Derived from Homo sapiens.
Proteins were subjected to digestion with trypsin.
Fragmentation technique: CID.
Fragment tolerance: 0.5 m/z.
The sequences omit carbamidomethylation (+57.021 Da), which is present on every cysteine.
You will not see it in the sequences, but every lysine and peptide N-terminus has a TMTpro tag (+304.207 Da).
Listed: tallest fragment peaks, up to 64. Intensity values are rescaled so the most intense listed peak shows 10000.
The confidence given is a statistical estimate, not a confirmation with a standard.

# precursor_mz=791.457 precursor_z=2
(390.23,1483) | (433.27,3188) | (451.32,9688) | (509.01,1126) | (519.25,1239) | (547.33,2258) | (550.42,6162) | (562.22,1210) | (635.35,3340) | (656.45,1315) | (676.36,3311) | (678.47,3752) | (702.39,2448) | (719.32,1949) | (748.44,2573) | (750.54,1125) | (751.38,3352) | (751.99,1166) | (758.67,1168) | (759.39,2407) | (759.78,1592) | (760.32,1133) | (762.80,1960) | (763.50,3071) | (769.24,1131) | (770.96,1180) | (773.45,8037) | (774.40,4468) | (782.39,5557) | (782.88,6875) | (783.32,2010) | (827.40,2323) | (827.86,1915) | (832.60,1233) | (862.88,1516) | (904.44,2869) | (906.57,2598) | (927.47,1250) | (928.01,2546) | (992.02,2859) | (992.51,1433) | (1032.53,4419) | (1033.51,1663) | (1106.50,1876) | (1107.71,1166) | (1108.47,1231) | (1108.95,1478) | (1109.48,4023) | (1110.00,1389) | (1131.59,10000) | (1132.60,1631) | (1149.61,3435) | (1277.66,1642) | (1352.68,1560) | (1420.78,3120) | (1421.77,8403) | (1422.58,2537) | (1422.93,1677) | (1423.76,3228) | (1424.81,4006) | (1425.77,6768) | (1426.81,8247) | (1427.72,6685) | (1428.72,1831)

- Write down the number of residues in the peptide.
  Residues: 8.

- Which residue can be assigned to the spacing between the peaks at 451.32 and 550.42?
  The residue mass of valine (V) is 99.07, which matches the gap of 99.10.

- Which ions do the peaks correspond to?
  b1 433.27
y1 451.32
a2 519.25
b2 547.33
y2 550.42
b3 676.36
y3 678.47
p-H2O++ 782.39
b5 904.44
y5 906.57
b6 1032.53
b6 13C 1033.51
b7 1131.59
y7 1149.61

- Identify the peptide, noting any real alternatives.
  QNEDLQVK (confidence 99%)

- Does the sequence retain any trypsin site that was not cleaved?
  No, none.

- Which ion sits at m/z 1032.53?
  Peak at m/z 1032.53, assigned b6: the first 6 residues (QNEDLQ), charge 1+.

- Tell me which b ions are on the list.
  b1, b2, b3, b5, b6 and b7.